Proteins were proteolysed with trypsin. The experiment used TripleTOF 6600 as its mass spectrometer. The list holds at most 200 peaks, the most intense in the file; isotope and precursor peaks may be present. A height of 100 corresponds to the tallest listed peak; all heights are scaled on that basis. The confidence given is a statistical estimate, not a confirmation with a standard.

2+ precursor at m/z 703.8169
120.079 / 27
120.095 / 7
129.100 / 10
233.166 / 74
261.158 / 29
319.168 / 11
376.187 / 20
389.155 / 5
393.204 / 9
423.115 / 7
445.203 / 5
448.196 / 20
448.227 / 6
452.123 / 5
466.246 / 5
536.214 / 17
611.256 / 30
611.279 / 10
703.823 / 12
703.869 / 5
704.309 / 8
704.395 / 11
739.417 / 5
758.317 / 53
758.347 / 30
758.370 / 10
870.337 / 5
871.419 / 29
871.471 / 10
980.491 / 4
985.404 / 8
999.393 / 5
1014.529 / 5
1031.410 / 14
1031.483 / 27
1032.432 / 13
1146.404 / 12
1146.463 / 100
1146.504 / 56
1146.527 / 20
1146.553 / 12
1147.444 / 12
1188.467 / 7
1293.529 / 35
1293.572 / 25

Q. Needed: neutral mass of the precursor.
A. Neutral mass = 2 × (m/z − 1.00728) = 1405.619 Da.

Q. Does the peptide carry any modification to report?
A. Yes, it is modified: carbamidomethylation on C4.

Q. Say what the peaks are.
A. 448.196: y4, 611.256: y5, 758.347: y6, 871.419: y7, 1146.463: y9, 1293.529: y10, 261.158: b2, 376.187: b3, 536.214: b4, 129.100: y1-H2O, 233.166: a2, 120.079: imm(F)

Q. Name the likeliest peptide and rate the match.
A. IFDC(+57.02)LFYEGDK (prob. 99%)

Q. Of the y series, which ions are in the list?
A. y4, y5, y6, y7, y9 and y10.

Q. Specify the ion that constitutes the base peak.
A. The signal at m/z 1146.463 corresponds to y9, namely the last 9 residues (DCLFYEGDK), charge 1+.

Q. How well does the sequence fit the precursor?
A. The calculated value is m/z 703.8185, and the resulting error is -2.2 ppm.

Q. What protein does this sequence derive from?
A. Rab-GAP TBC domain-containing protein (T265_01220, A0A075AAE8), residues 274 to 284 (not unique: other genes encoding it, 1).